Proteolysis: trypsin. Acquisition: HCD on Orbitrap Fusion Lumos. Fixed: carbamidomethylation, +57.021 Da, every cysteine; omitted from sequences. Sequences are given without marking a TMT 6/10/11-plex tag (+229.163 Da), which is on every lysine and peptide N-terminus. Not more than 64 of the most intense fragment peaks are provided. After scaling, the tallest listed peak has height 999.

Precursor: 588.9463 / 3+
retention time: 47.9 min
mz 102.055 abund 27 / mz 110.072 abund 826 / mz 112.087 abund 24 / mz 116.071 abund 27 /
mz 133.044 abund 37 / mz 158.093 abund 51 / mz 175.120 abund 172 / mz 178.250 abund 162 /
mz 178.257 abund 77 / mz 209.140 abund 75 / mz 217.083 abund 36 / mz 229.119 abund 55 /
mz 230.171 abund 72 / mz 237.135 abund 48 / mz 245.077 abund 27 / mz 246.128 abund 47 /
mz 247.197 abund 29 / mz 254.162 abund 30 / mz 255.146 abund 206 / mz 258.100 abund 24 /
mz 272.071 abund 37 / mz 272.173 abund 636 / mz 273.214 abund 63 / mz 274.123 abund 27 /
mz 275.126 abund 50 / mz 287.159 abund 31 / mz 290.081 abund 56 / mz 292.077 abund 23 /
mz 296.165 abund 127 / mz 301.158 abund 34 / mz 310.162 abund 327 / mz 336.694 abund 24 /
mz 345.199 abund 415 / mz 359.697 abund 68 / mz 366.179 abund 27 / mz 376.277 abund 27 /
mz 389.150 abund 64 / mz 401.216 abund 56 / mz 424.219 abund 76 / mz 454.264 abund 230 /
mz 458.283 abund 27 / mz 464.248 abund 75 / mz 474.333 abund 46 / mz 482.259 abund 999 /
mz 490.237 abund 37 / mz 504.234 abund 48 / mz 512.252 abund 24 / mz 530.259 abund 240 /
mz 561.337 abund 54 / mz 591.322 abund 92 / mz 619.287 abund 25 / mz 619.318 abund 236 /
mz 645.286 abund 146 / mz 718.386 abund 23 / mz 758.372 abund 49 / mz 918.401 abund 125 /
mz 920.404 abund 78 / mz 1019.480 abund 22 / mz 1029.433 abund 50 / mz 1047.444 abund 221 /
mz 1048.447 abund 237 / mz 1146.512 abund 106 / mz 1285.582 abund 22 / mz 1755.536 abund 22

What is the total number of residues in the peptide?
The peptide has 12 residues.

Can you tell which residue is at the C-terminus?
Arginine (R).

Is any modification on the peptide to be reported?
Modifications to report: none.

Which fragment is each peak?
y1 at 175.120 | y2 at 272.173 | y3 at 401.216 | y4 at 530.259 | y5 at 645.286 | y6 at 758.372 | y7 at 918.401 | y8 at 1047.444 | y9 at 1146.512 | b1 at 345.199 | b2 at 482.259 | b3 at 619.318 | b3++ at 310.162 | b4 at 718.386 | b4++ at 359.697 | b5++ at 424.219 | b6++ at 504.234 | y1-NH3 at 158.093 | y2-H2O at 254.162 | y2-NH3 at 255.146 | y4-H2O at 512.252 | y8-H2O at 1029.433 | b2-H2O at 464.248 | b3-H2O++ at 301.158 | a2 at 454.264 | a3 at 591.322 | internal HV-CO at 209.140 | internal DE-CO at 217.083 | internal VE at 229.119 | internal HV at 237.135 | internal DE at 245.077 | internal CI-CO at 246.128 | internal EC-H2O at 272.071 | internal CI at 274.123 | internal HH at 275.126 | internal EC at 290.081 | internal HVE at 366.179 | internal VEC at 389.150 | immonium E at 102.055 | immonium H at 110.072 | immonium R-NH3 at 112.087 | immonium C(cam) at 133.044 | intact tag at 230.171 | y8 isotope at 1048.447

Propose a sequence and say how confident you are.
DHHVECIDEEPR
ID confidence: secure

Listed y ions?
y1, y2, y3, y4, y5, y6, y7, y8 and y9.

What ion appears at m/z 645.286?
Identity of m/z 645.286: y5 - the last 5 residues (DEEPR), charge 1+.

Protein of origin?
Glyoxalase/bleomycin resistance protein/dioxygenase (Dhaf_1334, B8G272), residues 91 to 102.

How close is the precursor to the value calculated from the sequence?
With a calculated m/z of 588.9439, the error comes to +4.0 ppm.